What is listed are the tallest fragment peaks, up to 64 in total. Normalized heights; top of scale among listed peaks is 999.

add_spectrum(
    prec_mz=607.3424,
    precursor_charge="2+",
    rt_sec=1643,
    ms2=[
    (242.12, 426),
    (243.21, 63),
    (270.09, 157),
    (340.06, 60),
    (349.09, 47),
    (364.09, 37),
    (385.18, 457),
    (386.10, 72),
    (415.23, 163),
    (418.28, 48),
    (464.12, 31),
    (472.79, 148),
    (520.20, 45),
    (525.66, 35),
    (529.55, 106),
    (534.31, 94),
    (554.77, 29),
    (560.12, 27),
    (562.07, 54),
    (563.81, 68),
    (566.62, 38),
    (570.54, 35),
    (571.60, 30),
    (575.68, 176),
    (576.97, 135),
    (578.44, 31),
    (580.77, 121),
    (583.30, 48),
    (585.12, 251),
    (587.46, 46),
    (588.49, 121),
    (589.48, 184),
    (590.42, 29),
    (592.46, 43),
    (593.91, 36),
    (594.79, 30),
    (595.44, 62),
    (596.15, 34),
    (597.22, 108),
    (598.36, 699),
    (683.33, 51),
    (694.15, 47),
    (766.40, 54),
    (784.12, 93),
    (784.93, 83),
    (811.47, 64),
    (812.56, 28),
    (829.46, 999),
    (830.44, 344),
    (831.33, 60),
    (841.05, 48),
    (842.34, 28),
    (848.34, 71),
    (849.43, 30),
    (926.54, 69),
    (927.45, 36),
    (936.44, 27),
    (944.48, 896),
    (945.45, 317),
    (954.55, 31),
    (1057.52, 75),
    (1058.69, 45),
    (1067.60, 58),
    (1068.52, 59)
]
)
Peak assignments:
mz,ion
242.12,a2
270.09,b2
385.18,b3
386.10,b3 isotope
415.23,y8++
418.28,y4
472.79,y9++
529.55,y10++
534.31,b10++
583.30,a5
598.36,prec-H2O++
811.47,y8-H2O
812.56,y8-H2O isotope
829.46,y8
830.44,y8 isotope
936.44,b9-H2O
944.48,y9
945.45,y9 isotope
954.55,b9
1057.52,y10
1058.69,y10 isotope
1067.60,b10
Rank 1: [Carbamidomethyl]-VLDPEGKGTIK
How sure: 0.75
Not ruled out: none

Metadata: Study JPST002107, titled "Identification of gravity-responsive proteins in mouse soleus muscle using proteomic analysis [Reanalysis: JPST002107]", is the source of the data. The sample analysed here came from Mus musculus. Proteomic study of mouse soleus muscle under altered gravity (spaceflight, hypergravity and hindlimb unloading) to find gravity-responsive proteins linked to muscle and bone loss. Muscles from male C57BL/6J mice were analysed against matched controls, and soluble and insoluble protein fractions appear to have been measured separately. For digestion, trypsin was used. MS/MS on LTQ Orbitrap Elite, fragmentation by CID. Fragment tolerance: 0.5 m/z.